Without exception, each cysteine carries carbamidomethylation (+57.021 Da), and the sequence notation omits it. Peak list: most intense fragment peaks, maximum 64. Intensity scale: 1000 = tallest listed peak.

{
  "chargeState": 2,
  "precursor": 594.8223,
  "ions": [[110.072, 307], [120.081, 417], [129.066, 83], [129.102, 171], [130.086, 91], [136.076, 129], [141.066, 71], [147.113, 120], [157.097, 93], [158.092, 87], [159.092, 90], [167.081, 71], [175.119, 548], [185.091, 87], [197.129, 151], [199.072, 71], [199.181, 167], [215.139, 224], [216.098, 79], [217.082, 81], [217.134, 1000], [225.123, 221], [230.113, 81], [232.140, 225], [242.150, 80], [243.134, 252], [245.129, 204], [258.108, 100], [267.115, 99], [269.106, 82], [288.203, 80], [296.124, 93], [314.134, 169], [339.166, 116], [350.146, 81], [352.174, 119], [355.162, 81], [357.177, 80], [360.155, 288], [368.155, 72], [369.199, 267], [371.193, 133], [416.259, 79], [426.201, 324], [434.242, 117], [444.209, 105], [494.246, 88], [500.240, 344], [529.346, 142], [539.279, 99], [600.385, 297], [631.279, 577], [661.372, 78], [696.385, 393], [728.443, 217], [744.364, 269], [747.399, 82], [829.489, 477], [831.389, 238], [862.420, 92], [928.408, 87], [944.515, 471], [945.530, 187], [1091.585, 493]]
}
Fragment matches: 175.119 y1, 288.203 y2, 416.259 y3, 529.346 y4, 600.385 y5, 728.443 y6, 829.489 y7, 944.515 y8, 1091.585 y9, 245.129 b2, 360.155 b3, 158.092 y1-NH3, 217.134 a2, 120.081 immonium F
Top hit: PFDTQALQIR
Conf.: 99%
Mods: none | Calculated mass: 1187.6299 Da | Share of listed intensity explained: 39% | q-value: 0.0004 | Observed mass: 1187.630 Da | Order not fixed by the main ion series: none

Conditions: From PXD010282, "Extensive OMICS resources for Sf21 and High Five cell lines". Organisms in this study: Spodoptera frugiperda and Trichoplusia ni. Recorded for this sample: strain: Sf21; material: cells; extract: tryptic peptides, high pH reversed-phase prefractionated; method: MaxQuant Andromeda peak list, HCD FTMS. enzyme=trypsin. These are deconvoluted peaks, so an ion of higher charge, the precursor included, can appear at its 1+ m/z.